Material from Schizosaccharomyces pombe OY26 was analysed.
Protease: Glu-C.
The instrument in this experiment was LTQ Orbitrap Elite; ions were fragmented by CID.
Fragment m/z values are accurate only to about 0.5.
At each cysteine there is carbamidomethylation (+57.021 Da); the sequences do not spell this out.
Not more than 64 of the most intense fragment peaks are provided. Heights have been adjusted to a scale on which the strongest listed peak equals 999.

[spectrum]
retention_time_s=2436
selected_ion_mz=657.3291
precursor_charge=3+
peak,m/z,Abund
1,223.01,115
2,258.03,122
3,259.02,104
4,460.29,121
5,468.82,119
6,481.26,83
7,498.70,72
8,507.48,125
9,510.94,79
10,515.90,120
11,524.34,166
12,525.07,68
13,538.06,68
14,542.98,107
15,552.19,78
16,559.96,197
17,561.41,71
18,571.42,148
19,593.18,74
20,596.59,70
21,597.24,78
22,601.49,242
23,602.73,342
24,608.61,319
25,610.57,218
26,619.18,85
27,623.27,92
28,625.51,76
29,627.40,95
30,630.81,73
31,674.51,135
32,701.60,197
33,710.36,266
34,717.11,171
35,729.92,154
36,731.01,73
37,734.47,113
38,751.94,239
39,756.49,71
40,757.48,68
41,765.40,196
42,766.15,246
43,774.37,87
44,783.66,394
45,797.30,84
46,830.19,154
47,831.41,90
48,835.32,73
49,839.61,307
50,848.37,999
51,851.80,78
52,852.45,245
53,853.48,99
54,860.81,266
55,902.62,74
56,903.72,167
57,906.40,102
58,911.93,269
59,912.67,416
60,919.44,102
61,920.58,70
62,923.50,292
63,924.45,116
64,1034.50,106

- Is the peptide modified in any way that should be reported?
  No modifications to list.

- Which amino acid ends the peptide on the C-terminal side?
  Glutamate (E)

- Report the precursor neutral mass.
  Mass (neutral) 1968.965 Da, computed as (m/z − 1.00728) × 3.

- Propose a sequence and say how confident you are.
  SYKRAQNAQATKAFEQE (very high, 99%)

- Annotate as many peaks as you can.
  848.37 b(7) or b(15)^2
783.66 b(14)^2
608.61 b(16)^3
923.50 y(8)
911.93 b(16)^2
860.81 y(15)^2
852.45 y(7)
601.49 b(11)-H2O^2
610.57 b(11)^2
559.96 b(10)^2
524.34 b(9)^2
460.29 b(8)^2
924.45 y(8)+i
734.47 b(6)
919.44 b(8)
853.48 y(7)+i
623.27 y(5)
619.18 y(11)^2
552.19 y(4)
835.32 y(7)-NH3
920.58 b(8)+i

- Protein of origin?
  Acetyl-CoA acetyltransferase (erg10, Q9UQW6), residues 184 to 200.

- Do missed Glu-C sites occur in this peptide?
  1, C-terminal to E15.